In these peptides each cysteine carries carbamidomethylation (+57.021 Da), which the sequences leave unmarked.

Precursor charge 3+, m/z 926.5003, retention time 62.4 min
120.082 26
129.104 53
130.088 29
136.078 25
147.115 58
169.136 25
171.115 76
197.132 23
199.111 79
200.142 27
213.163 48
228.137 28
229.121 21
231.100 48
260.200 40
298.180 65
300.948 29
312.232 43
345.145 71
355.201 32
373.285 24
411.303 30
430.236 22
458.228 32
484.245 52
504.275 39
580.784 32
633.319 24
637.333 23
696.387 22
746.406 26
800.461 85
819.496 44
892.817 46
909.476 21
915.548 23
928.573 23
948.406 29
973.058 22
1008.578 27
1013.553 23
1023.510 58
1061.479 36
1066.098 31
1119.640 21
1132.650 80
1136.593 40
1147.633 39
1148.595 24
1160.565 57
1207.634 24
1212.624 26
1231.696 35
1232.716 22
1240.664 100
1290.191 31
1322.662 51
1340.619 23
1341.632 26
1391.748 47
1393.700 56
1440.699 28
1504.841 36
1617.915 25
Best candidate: TPVGEYDADLVILCVGFKPNTDLLK
Conf.: 0.99
Lower-ranked matches: none close
Modified residues: only the fixed ones
Chemical formula: C126H201N29O39S
Theoretical neutral mass: 2776.4357 Da
Protein's organism: Carnobacterium divergens
Order not shown by the fragments: C14-V15, G16-K18, P19-D22
Marked peaks: 147.115 = y1 | 260.200 = y2 | 373.285 = y3 | 800.461 = y7 | 1132.650 = y10 | 1391.748 = y12 | 696.387 = y12 2+ | 1504.841 = y13 | 1617.915 = y14 | 915.548 = y16 2+ | 973.058 = y17 2+ | 1008.578 = y18 2+ | 1066.098 = y19 2+ | 1147.633 = y20 2+ | 1240.664 = y22 2+ | 1290.191 = y23 2+ | 892.817 = y24 3+ | 199.111 = b2 | 298.180 = b3 | 355.201 = b4 | 484.245 = b5 | 948.406 = b9 | 1061.479 = b10 | 1160.565 = b11 | 129.104 = y1-H2O | 130.088 = y1-NH3 | 1136.593 = b21-H2O 2+ | 171.115 = a2 | 169.136 = int. PV-CO | 197.132 = int. PV | 213.163 = int. LV | 229.121 = int. DL | 120.082 = immonium F | 136.078 = immonium Y

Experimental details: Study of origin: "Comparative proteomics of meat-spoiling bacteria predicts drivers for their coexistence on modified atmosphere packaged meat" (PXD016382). The sample: material: bacterial cells; medium: meat simulation medium; time: exponential growth phase. Peptides were generated by digestion with trypsin. Precursors were fragmented using HCD; instrument: Q Exactive HF-X.